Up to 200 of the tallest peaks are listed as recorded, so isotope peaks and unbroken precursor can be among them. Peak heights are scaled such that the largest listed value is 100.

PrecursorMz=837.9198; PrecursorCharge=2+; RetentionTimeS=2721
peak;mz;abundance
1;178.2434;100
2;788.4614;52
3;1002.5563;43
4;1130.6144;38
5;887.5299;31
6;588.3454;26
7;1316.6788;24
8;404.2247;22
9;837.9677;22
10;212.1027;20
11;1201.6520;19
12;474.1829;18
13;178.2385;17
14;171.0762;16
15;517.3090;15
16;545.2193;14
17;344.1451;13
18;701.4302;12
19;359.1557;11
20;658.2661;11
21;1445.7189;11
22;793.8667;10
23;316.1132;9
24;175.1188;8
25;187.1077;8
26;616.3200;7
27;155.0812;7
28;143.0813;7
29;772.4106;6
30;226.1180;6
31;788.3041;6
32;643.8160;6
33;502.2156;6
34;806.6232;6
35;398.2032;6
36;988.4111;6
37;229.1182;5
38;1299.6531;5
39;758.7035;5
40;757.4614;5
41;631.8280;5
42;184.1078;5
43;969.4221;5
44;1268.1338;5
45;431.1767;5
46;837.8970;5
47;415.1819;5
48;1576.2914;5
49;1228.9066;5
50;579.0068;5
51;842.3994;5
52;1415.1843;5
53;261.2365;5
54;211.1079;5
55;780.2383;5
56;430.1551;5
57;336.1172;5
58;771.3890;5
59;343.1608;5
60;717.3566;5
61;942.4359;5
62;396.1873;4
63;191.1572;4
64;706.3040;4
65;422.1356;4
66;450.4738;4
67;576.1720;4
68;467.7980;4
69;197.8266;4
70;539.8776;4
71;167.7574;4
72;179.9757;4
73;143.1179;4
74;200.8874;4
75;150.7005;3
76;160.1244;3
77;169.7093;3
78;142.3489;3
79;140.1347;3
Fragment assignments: 175.1188 [y1], 187.1077 [internal VS], 211.1079 [internal VE-H2O], 212.1027 [b2-H2O], 229.1182 [internal VE], 316.1132 [internal EDA], 343.1608 [internal QDV], 344.1451 [internal VED], 359.1557 [b3], 404.2247 [y3], 415.1819 [internal VEDA], 430.1551 [internal DAQD], 474.1829 [b4], 517.3090 [y4], 545.2193 [b5], 588.3454 [y5], 701.4302 [y6], 788.3041 [b7], 788.4614 [y7], 887.5299 [y8], 1002.5563 [y9], 1130.6144 [y10], 1201.6520 [y11], 1299.6531 [y12-NH3], 1316.6788 [y12], 1445.7189 [y13]
Likeliest peptide: (+43.01)-SVEDAQDVSLALTQR
Confidence in the match: fairly high
Close rivals: none
Modifications: carbamylation on the N-terminus
Formula: C68H115N21O28
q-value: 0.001
From protein: Collagen alpha-3(VI) chain (COL6A3, P12111)
Location: 1755-1769
Organism: Homo sapiens
Precursor neutral mass: 1673.825 Da
Order taken from the database: S1-V2, T13-Q14

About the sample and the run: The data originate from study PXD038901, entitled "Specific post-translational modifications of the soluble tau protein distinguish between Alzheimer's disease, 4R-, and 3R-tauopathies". Sample origin: Homo sapiens. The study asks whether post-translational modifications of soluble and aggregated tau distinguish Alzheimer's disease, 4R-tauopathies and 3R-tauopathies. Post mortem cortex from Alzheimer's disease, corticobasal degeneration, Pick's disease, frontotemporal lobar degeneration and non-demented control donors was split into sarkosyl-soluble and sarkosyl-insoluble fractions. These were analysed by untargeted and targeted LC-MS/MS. Sample details: material: post mortem brain cortex. Digestion: trypsin. Setup: Orbitrap Fusion Lumos, HCD.